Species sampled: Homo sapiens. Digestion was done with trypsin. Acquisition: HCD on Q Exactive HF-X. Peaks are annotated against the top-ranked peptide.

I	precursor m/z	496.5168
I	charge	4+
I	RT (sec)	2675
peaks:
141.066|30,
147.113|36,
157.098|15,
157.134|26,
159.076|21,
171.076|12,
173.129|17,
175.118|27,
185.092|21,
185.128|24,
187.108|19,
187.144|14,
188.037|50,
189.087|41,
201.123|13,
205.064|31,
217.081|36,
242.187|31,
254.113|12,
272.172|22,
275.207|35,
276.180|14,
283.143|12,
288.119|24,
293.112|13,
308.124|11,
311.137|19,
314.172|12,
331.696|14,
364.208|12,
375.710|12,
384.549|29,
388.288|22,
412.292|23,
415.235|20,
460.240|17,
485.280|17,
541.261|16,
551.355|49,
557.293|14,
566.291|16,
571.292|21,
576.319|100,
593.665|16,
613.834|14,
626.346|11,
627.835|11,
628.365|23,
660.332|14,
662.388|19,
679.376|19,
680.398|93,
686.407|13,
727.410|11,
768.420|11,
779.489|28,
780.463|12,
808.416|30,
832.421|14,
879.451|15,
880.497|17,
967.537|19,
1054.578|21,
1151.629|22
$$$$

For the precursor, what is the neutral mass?
(m/z − 1.00728) × 4 = 1982.038 Da.

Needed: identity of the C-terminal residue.
Lysine (K)

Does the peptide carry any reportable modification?
Yep: oxidation on M2.

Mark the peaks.
b2-64 (141.066), y1 (147.113), b2 (205.064), y2 (275.207), y4^2 (276.180), internal-SEA (288.119), internal-EAL (314.172), y5-18^2 (331.696), y10^3 (384.549), y3 (388.288), internal-ALKV (412.292), b6-64 (541.261), y4 (551.355), y10^2 (576.319), y16^3 (593.665), y5-18 (662.388), y5 (680.398), b8-64 (768.420), b8 (832.421), y8 (967.537), y9 (1054.578), y10 (1151.629)

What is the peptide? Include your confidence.
GM[Oxidation]SEALKVPSSTVEYLKK (99%)

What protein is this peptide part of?
Mth938 domain-containing protein (AAMDC, Q9H7C9), residues 70 to 87.

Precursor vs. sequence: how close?
We calculate m/z 496.5171, so the error is -0.7 ppm.

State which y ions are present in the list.
y1, y2, y3, y4, y5, y8, y9, y10 and y16.

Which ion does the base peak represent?
m/z 576.319 represents y10^2, namely the last 10 residues (PSSTVEYLKK), charge 2+.